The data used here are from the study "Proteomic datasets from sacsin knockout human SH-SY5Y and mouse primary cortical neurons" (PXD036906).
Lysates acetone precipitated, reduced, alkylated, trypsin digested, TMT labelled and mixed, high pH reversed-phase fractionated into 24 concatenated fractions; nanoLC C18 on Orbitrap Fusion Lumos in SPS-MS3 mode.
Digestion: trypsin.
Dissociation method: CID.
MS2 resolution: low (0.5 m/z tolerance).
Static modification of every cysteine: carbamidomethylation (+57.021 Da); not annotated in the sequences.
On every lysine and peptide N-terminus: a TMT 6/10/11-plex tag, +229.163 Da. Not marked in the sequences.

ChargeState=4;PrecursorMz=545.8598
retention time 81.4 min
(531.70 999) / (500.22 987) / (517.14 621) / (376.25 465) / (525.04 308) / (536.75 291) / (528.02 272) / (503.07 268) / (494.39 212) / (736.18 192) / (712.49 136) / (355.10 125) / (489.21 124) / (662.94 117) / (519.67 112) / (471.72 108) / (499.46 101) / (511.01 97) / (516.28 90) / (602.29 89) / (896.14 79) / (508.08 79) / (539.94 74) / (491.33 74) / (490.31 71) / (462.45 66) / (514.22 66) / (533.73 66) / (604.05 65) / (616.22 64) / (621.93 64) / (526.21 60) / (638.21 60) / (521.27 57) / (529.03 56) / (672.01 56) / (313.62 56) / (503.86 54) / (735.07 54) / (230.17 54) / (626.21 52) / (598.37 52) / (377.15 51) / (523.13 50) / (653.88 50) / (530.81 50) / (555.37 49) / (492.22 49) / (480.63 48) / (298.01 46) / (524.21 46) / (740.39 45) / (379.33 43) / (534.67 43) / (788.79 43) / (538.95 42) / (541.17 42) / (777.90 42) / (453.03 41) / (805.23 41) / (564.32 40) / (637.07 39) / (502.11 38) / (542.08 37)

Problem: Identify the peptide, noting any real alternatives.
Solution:
1. KLTLLPTVVMHLK (0.98)

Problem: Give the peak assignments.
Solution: 376.25 = y1; 377.15 = y1 13C; 489.21 = y2; 494.39 = y11^3+; 662.94 = b8^2+; 712.49 = b9^2+

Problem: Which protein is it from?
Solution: Protein IWS1 homolog (Iws1, Q8C1D8), residues 534 to 546.

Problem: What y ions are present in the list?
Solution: y1, y2 and y11.

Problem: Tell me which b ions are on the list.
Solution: b8 and b9.